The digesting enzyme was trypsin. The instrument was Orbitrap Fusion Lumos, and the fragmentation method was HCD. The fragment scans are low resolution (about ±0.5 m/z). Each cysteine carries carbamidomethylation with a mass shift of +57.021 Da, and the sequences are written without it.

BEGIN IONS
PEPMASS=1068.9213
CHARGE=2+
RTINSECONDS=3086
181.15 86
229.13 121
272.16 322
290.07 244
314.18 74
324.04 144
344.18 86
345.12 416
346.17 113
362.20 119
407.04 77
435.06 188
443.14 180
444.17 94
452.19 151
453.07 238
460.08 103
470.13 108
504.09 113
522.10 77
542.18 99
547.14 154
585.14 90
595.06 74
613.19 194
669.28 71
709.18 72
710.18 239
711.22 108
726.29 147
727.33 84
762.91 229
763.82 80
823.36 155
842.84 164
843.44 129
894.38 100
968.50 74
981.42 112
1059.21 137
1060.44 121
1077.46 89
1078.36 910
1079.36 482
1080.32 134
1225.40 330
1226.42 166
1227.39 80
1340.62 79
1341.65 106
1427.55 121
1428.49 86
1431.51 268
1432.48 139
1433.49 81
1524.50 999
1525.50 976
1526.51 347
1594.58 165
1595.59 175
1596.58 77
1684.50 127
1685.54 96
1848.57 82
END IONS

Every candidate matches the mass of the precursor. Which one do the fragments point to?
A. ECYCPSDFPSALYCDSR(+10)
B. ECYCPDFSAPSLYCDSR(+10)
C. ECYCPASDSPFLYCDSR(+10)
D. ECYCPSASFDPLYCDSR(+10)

A, that is, ECYCPSDFPSALYCDSR(+10). Count of matched b and y ions: 18 for A, 16 for B, 12 for C and 13 for D.

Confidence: 99%
Peak identities: y2 = 272.16, b2 = 290.07, b3-H2O = 435.06, b3 = 453.07, y4 = 547.14, a4 = 585.14, b4-H2O = 595.06, b4 = 613.19, b5 or y5 = 710.18, y13++ = 762.91, y6 = 823.36, y14++ = 842.84, y7 = 894.38, y8 = 981.42, b8 = 1059.21, y9 = 1078.36, y9 13C = 1079.36, y10 = 1225.40, y10 13C = 1226.42, y11 = 1340.62, y12 or b12 = 1427.55, y13 = 1524.50, y13 13C = 1525.50, y14 = 1684.50, y14 13C = 1685.54